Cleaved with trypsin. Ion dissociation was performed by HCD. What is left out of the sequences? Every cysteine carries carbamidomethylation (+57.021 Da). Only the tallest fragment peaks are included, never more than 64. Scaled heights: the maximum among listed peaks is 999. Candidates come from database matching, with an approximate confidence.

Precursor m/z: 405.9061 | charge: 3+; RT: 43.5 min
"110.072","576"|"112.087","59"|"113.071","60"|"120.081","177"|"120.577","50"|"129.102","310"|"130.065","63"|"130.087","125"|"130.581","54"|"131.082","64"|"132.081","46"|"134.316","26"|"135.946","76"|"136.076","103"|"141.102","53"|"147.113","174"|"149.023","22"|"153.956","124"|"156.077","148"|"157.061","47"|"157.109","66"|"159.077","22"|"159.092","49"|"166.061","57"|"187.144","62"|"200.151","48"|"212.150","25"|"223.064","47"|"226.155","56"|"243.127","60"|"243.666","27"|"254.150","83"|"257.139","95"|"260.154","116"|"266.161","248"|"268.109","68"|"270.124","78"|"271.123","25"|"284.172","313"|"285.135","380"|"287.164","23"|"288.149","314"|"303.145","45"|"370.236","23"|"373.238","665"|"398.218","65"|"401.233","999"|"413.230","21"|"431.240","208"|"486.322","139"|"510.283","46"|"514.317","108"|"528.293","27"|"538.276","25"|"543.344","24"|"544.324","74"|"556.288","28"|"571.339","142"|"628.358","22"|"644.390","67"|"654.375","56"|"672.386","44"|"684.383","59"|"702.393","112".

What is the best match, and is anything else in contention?
RMLIGTIFHK
Conf.: 99%

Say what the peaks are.
110.07 -> imm. H; 112.09 -> imm. R-NH3; 120.08 -> imm. F; 129.10 -> y1-H2O; 130.09 -> y1-NH3; 131.08 -> int(GT-CO); 147.11 -> y1; 159.08 -> int(GT); 257.14 -> int(FH-CO); 260.15 -> a2; 266.16 -> y2-H2O; 271.12 -> b2-NH3; 284.17 -> y2; 285.14 -> int(FH); 288.15 -> b2; 373.24 -> a3; 398.22 -> int(IFH); 401.23 -> b3; 413.23 -> y3-H2O; 431.24 -> y3; 486.32 -> a4; 514.32 -> b4; 543.34 -> a5; 544.32 -> y4; 571.34 -> b5; 644.39 -> a6; 654.38 -> b6-H2O; 672.39 -> b6; 684.38 -> y6-H2O; 702.39 -> y6

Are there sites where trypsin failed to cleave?
1, C-terminal to R1.